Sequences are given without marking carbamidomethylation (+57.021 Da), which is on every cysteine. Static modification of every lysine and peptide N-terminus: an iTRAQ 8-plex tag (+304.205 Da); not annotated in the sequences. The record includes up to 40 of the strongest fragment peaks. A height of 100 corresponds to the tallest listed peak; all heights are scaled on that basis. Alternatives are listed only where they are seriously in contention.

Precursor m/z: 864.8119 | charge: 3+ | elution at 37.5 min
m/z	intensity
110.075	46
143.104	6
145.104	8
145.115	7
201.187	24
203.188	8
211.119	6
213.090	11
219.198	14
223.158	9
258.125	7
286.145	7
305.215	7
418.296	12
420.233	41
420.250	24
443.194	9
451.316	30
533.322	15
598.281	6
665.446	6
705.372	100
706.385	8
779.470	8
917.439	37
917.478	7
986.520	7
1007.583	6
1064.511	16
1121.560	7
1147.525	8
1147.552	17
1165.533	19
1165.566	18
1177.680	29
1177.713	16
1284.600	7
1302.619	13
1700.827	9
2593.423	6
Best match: DIGDPDFTHIGIDINTLK
Chance of being right: 99%
Monoisotopic mass: 2591.4056 Da
Backbone bonds with an ion: 12 of 17
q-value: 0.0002
Stretches of unproven order: G3-D4, P5-D6, G11-I12, I14-N15, T16-L17
Marked peaks:
110.075	46	unassigned
143.104	6	unassigned
145.104	8	unassigned
145.115	7	unassigned
201.187	24	unassigned
203.188	8	unassigned
211.119	6	unassigned
213.090	11	unassigned
219.198	14	unassigned
223.158	9	unassigned
258.125	7	unassigned
286.145	7	unassigned
305.215	7	unassigned
418.296	12	unassigned
420.233	41	b1
420.250	24	unassigned
443.194	9	unassigned
451.316	30	y1
533.322	15	b2
598.281	6	unassigned
665.446	6	y3
705.372	100	b4
706.385	8	unassigned
779.470	8	unassigned
917.439	37	b6
917.478	7	unassigned
986.520	7	unassigned
1007.583	6	y6
1064.511	16	b7
1121.560	7	unassigned
1147.525	8	unassigned
1147.552	17	b8-H2O
1165.533	19	unassigned
1165.566	18	b8
1177.680	29	unassigned
1177.713	16	y8
1284.600	7	b9-H2O
1302.619	13	b9
1700.827	9	b13
2593.423	6	unassigned

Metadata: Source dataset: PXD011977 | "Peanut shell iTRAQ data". The sample analysed here came from Arachis hypogaea. Sample details: run type: fraction series; material: shell; extract: high-pH reversed-phase peptide fraction; itraq channels: mixed treatment conditions. The proteins were cleaved with trypsin. Instrument for these spectra: TripleTOF 5600.